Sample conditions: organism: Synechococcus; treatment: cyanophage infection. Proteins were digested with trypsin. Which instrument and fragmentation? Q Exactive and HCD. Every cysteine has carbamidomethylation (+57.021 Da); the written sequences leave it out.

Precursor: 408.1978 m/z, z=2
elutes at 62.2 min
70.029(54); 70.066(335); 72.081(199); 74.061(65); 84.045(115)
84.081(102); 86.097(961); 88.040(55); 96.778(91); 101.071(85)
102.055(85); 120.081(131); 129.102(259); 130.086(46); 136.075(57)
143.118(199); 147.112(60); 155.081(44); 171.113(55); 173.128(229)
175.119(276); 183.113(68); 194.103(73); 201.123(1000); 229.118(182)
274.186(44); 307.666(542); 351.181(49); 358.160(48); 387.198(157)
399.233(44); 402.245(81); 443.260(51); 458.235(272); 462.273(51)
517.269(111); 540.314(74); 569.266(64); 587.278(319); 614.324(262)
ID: DLEAPDR
Certainty: 90%
Alternative assignments: none
Modified residues: none
Formula: C33H54N10O14
Intensity explained: 55%
Bond coverage: 4 of 6
Stretches of unproven order: D1-L2, P5-D6
Peak assignments: imm. P (70.066), imm. E-H2O (84.045), imm. L/I (86.097), a1 (88.040), imm. E (102.055), y1 (175.119), a2 (201.123), b2 (229.118), b3 (358.160), y3 (387.198), y4 (458.235), y5-H2O (569.266), y5 (587.278)